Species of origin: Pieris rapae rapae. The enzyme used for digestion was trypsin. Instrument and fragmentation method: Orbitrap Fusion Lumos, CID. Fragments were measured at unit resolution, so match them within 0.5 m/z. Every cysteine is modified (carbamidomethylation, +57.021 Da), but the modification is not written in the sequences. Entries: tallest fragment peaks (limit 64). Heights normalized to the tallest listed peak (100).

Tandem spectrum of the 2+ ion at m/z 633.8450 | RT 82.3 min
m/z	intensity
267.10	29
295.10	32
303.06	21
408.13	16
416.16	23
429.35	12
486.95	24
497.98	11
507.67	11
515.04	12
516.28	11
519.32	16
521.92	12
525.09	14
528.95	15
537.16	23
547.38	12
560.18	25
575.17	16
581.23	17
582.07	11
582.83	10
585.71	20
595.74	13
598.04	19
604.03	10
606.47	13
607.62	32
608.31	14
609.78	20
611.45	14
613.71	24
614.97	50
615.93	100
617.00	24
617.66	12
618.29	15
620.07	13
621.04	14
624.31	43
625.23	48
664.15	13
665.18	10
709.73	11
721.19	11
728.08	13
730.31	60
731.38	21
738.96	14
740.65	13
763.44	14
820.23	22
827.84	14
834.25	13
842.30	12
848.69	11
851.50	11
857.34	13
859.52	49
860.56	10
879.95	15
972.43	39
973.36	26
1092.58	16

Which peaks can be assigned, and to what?
y2 +QR at 303.06, y3 +L at 416.16, y6 +SNL at 730.31, y7 +E at 859.52, y8 +L at 972.43, y9^2+ +F at 560.18, b2 +FF at 295.10, b3 +L at 408.13, b4 +E at 537.16, b5 +S at 624.31, b9 at 1092.58, y7-NH3 at 842.30, b6-NH3 at 721.19, a2 at 267.10, y6 isotope at 731.38, y7 isotope at 860.56, y8 isotope at 973.36

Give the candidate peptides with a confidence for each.
FFLESNLLQR, confident

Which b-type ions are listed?
b2, b3, b4, b5 and b9.

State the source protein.
Staphylococcal nuclease domain-containing protein 1 (PIBRA_LOCUS14317, A0A9P0TUU1, Pieris brassicae), residues 233 to 242 (shared; other genes: 1).

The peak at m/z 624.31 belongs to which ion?
m/z 624.31 is due to b5, that is, the first 5 residues (FFLES), charge 1+.